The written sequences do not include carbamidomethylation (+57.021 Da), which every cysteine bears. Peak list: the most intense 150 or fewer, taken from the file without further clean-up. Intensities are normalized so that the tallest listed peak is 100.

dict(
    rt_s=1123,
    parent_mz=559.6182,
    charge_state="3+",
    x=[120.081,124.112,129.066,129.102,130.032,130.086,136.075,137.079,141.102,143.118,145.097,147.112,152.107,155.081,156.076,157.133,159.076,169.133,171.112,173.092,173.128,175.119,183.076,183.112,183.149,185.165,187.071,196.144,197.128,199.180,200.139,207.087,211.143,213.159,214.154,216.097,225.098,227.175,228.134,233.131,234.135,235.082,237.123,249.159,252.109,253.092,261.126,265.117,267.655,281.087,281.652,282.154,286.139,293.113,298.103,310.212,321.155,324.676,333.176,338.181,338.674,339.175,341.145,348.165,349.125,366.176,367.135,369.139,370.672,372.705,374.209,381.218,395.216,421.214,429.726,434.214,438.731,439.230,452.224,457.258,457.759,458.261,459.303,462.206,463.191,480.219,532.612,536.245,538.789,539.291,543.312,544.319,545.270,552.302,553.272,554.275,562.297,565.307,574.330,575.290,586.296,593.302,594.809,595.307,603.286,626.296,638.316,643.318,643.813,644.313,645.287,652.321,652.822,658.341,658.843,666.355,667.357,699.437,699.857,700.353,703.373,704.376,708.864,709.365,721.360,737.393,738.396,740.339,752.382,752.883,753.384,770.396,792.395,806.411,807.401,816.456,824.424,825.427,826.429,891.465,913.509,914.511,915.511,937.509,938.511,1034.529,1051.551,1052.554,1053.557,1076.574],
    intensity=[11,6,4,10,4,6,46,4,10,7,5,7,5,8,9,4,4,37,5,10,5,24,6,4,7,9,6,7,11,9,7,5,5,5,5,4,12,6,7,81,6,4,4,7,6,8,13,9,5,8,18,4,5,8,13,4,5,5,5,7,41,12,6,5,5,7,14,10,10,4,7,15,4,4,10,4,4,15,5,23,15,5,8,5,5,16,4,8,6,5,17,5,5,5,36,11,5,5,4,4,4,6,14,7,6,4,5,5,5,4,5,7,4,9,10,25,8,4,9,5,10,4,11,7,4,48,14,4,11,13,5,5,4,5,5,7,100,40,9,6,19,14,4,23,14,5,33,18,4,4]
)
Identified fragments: y1 at 175.12, y2 at 338.18, y3 at 439.23, y4 at 553.27, y5 at 666.36, y6 at 737.39, y7 at 824.42, y8 at 937.51, y9 at 1051.55, y10++ at 594.81, y11++ at 652.32, y12++ at 708.86, b2 at 261.13, b3 at 374.21, b5 at 626.30, b6 at 740.34, b6++ at 370.67, y2-NH3 at 321.16, y3-H2O at 421.21, y4-NH3 at 536.25, y5-H2O++ at 324.68, y7-H2O at 806.41, y7-NH3 at 807.40, y9-NH3 at 1034.53, y10-NH3++ at 586.30, y11-H2O++ at 643.32, y12-H2O++ at 699.86, b2-CH4SO at 197.13, b3-CH4SO at 310.21, b5-CH4SO at 562.30, a2 at 233.13, internal-SA at 159.08, internal-II-CO at 199.18, internal-NI-CO at 200.14, internal-NT at 216.10, internal-N[Deamidated]H-CO at 225.10, internal-II at 227.18, internal-NI at 228.13, internal-TY-CO at 237.12, internal-HN at 252.11, internal-N[Deamidated]H at 253.09, internal-TY at 265.12, internal-IN[Deamidated]H at 366.18, internal-N[Deamidated]HN at 367.14, internal-HNIS at 452.22, internal-IN[Deamidated]HN at 480.22, Imm-Y at 136.08, Imm-Y iso1 at 137.08, a2 iso1 at 234.14, y4 iso1 at 554.28, y10++ iso1 at 595.31, y11++ iso1 at 652.82, y5 iso1 at 667.36, y12-H2O++ iso1 at 700.35, y12++ iso1 at 709.37, y6 iso1 at 738.40, y7 iso1 at 825.43, y7 iso2 at 826.43, y8 iso1 at 938.51, y9 iso1 at 1052.55, y9 iso2 at 1053.56
Sequence: M[Oxidation]IIN[Deamidated]HNISALNTYR (99%)
Mods: oxidation on M1 and deamidation on N4
Formula: C72H117N21O23S
Bonds covered: 12 of 13
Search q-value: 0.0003
From protein: Flagellin (fla, L7VMT1)
Location: 1-14
Species: Thermoclostridium stercorarium
Residues the ladder does not order: M1-I2

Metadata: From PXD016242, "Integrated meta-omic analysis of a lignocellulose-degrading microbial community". Cells separated from substrate by centrifugation, bead-beating lysis, SDS-PAGE with each lane cut into 16 slices, in-gel trypsin digestion, C18 desalting; nanoLC-MS/MS on Q Exactive, 90 min gradient, data-dependent top-10, label-free quantification. Experimental condition: organism: SEM1b microbial consortium (Ruminiclostridium thermocellum, Coprothermobacter proteolyticus, Methanothermobacter thermautotrophicus and others); material: cells from culture; medium: spruce cellulose medium; time: 18 h. The protease here was trypsin. Acquisition details: instrument Q Exactive, fragmentation HCD.